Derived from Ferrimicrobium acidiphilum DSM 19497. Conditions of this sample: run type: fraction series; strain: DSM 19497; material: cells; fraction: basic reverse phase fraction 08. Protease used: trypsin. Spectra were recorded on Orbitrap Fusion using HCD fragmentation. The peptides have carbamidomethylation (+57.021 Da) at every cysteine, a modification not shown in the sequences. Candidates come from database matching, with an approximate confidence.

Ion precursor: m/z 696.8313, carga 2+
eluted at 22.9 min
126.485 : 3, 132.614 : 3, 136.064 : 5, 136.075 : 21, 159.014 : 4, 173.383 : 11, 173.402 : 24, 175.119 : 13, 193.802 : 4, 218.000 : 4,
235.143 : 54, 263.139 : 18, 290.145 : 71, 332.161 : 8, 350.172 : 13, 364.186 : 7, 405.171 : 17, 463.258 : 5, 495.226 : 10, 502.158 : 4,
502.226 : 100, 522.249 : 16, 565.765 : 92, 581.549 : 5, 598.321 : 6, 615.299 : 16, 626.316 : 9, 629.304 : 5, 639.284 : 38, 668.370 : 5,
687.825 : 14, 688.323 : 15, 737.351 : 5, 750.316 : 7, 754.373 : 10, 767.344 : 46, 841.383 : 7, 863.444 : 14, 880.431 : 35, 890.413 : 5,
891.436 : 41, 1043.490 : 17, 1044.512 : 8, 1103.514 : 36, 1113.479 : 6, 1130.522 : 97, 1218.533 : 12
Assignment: YVSYLQHPN(deam)DR - 99%
Elemental formula: C62H89N17O20
Backbone bonds with an ion: 10 of 10
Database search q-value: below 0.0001
From protein: Menaquinol-cytochrome c reductase cytochrome c subunit (qcrC, A0A0D8FWD7)
Position in protein: 241-251
Organism: Ferrimicrobium acidiphilum
Neutral mass: 1391.648 Da
Stretches of unproven order: none
Fragment ions:
136.075,imm. Y
175.119,y1
235.143,a2
263.139,b2
290.145,y2
332.161,b3-H2O
350.172,b3
364.186,internal-SYL
405.171,y3
463.258,internal-VSYL
495.226,b4-H2O
502.226,y4
522.249,y8++
565.765,y9++
598.321,a5
615.299,y10++
626.316,b5
639.284,y5
687.825,prec-H2O++
688.323,prec-NH3++
737.351,b6-NH3
750.316,y6-NH3
754.373,b6
767.344,y6
863.444,a7
880.431,y7
891.436,b7
1043.490,y8
1103.514,b9
1130.522,y9
1218.533,b10